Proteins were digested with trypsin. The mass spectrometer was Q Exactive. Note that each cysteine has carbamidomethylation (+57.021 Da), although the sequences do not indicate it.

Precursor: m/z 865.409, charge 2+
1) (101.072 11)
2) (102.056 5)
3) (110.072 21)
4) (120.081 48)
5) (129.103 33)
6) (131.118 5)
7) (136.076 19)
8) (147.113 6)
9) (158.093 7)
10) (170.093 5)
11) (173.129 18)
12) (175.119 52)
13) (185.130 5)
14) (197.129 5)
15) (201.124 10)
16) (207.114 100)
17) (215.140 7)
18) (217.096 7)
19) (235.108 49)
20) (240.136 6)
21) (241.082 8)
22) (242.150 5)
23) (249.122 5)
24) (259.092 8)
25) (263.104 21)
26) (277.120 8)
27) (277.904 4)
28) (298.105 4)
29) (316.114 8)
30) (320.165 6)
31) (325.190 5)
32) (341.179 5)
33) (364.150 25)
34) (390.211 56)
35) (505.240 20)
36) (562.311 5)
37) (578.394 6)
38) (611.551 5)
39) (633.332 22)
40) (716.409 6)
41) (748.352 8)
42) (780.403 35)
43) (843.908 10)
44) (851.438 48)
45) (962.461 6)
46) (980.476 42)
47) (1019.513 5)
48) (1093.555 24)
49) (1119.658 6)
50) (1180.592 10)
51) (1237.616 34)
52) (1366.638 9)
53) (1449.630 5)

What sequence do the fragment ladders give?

The precursor appears at m/z 865.409 with charge 2+; its neutral mass is 1728.803 Da.

y series read C-terminus first; origin at water plus a proton (19.018):
y1 175.119: +156.101 = R
y3 390.211: +215.092 = a gap (could be N + T, or Q + S, in either order)
y4 505.240: +115.029 = D
y5 633.332: +128.092 = K
y6 780.403: +147.071 = F
y7 851.438: +71.035 = A
y8 980.476: +129.038 = E
y9 1093.555: +113.079 = L/I
y10 1180.592: +87.037 = S
y11 1237.616: +57.024 = G
From the last y ion to the intact peptide (MH+): 492.19 = unidentified residues

Reading from the N-terminal end, the b series starts at a proton (1.007):
b2 235.108: +234.101 = a gap (could be A + Y, or F + S, or H + P, in either order)
b3 364.150: +129.042 = E

Across the two ladders, b 364.150 to the complement of y 1237.616: 129.05 = E

These steps get as far as (234.101 Da)EEGSLEAFKD(215.092 Da)R, leaving the gaps open. L = Leu or Ile.

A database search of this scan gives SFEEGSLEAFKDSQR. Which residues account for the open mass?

The gap of 234.101 is SF, calculated 234.100.
The gap of 215.092 is SQ, calculated 215.091.
The peptide's calculated mass is 1728.795 Da.

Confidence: 0.99
Fragment assignments: [(175.119, "y1 +R"), (390.211, "y3 +SQ"), (505.240, "y4 +D"), (633.332, "y5 +K"), (780.403, "y6 +F"), (851.438, "y7 +A"), (980.476, "y8 +E"), (1093.555, "y9 +L"), (1180.592, "y10 +S"), (1237.616, "y11 +G"), (1366.638, "y12 +E"), (748.352, "y13 2+ +E"), (235.108, "b2 +SF"), (364.150, "b3 +E"), (158.093, "y1-NH3"), (962.461, "y8-H2O"), (217.096, "b2-H2O"), (207.114, "a2"), (173.129, "internal SL-CO"), (201.124, "internal SL"), (241.082, "internal EE-H2O"), (249.122, "internal FE-CO"), (259.092, "internal EE"), (277.120, "internal FE"), (298.105, "internal EEG-H2O"), (316.114, "internal EEG"), (101.072, "Q immonium"), (102.056, "E immonium"), (120.081, "F immonium")]